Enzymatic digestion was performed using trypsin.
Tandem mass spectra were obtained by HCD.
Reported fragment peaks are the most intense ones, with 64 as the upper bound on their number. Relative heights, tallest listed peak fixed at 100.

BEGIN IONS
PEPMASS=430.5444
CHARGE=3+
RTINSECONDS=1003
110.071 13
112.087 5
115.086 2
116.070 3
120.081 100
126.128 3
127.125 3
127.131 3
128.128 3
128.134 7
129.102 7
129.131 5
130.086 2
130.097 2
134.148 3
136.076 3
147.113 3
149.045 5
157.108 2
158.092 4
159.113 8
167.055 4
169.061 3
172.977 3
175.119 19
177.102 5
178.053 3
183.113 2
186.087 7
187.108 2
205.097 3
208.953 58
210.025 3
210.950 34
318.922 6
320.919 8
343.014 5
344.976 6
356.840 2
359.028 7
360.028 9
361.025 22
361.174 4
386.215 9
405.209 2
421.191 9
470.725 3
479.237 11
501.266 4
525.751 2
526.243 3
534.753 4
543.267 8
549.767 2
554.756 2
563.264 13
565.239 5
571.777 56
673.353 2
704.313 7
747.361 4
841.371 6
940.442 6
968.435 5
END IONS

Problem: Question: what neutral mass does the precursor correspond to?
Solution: Result 1288.611 Da; calc: (m/z − 1.00728) × 3.

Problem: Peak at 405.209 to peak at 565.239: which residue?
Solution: The gap comes to 160.030. The residue that fits is cysteine (C) with carbamidomethylation, residue mass 160.031.

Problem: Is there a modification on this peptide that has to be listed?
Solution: Yes, carbamidomethylation on C7.

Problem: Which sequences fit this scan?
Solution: FGQVHRC(cam)TER (near certain)

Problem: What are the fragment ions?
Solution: imm. H (110.07); imm. R-NH3 (112.09); imm. F (120.08); y1-H2O+ (157.11); y1-NH3+ (158.09); y1+ (175.12); a2+ (177.10); internal GQ (186.09); b2+ (205.10); y5++ (361.17); y3+ (405.21); y6-NH3++ (421.19); y7-NH3++ (470.73); y7++ (479.24); y8-NH3++ (534.75); y8++ (543.27); y9-NH3++ (563.26); y4+ (565.24); y9++ (571.78); y5-NH3+ (704.31); y6-NH3+ (841.37); y7-NH3+ (940.44)

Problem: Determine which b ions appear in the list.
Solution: b2.